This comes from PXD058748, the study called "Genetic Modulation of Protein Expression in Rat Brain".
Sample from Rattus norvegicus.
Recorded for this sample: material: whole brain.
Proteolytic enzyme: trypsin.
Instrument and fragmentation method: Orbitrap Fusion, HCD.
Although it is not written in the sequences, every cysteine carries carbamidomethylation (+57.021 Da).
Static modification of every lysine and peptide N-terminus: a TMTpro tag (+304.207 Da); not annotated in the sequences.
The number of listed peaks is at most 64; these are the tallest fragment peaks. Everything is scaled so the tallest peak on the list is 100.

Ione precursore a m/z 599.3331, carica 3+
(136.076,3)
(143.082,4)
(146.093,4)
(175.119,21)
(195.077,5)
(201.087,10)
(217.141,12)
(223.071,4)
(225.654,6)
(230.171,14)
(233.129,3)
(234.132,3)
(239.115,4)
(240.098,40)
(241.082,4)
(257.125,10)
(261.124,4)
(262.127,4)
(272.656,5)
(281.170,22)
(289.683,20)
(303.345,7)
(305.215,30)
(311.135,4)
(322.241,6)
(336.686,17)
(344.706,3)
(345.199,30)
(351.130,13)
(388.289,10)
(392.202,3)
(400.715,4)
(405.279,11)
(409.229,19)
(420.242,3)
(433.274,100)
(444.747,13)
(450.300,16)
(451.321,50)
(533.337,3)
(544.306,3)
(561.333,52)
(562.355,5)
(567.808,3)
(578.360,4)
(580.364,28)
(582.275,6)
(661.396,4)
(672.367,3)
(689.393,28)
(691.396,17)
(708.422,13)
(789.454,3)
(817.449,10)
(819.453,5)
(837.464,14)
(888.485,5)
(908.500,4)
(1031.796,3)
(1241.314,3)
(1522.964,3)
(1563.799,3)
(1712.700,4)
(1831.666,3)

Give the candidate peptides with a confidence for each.
QQQQAAEQEK [secure]

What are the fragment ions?
143.082 internal AA, 201.087 internal AE, 257.125 internal QQ, 305.215 whole tag, 405.279 a(1), 433.274 b(1), 451.321 y(1), 533.337 a(2), 544.306 b(2)-NH3, 561.333 b(2), 562.355 y(2)-H2O, 580.364 y(2), 661.396 a(3), 672.367 b(3)-NH3, 689.393 b(3), 691.396 y(3)-NH3, 708.422 y(3), 789.454 a(4), 817.449 b(4), 819.453 y(4)-H2O, 837.464 y(4), 888.485 b(5), 908.500 y(5)

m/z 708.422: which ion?
The ion at m/z 708.422 is y(3), corresponding to the last 3 residues (QEK), charge 1+.

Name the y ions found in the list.
y1, y2, y3, y4 and y5.

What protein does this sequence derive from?
Tumor protein p53 binding protein, 2 (Tp53bp2, A0A8I6AMB5), residues 175 to 184.